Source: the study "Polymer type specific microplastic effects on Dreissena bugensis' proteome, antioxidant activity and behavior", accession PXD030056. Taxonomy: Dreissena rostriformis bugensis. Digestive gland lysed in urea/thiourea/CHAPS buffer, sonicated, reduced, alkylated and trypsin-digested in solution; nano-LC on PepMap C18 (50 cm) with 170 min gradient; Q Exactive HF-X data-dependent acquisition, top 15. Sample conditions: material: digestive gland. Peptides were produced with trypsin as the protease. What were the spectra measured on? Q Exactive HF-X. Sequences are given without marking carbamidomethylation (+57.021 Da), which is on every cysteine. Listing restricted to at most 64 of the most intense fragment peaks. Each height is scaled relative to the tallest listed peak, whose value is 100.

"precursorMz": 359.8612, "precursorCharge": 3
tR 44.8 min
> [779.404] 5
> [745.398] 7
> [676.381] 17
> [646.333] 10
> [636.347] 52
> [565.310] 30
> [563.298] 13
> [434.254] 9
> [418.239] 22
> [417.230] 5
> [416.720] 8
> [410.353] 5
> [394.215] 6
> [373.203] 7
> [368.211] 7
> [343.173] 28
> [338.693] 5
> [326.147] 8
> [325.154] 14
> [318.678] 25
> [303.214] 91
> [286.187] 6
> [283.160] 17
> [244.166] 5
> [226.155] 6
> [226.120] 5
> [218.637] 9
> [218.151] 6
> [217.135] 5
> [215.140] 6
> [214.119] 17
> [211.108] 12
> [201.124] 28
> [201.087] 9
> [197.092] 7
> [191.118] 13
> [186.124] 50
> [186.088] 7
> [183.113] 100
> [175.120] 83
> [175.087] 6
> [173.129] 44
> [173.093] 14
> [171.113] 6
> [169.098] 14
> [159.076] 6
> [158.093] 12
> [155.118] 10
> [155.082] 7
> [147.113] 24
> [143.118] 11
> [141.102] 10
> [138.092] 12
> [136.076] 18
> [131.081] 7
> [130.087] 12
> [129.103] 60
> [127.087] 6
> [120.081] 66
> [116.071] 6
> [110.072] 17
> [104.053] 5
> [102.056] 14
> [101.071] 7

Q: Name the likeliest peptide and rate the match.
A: EVNVAFDKR
Reliability: near certain, 99%

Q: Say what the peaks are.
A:
- y1, 175.120
- y2, 303.214
- y3, 418.239
- y4, 565.310
- y4++, 283.160
- y5, 636.347
- y5++, 318.678
- y6++, 368.211
- y1-NH3, 158.093
- y2-NH3, 286.187
- y7-NH3++, 416.720
- b2-H2O, 211.108
- b3-H2O, 325.154
- a1, 102.056
- a2, 201.124
- internal VA-CO, 143.118
- internal VA, 171.113
- internal VN-CO, 186.124
- internal VN, 214.119
- imm. F, 120.081

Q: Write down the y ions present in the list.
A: y1, y2, y3, y4, y5 and y6.

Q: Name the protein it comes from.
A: Tektin (DPMN_001268, A0A9D4MGZ9, Dreissena polymorpha), residues 259 to 267 (not unique: other genes encoding it, 2).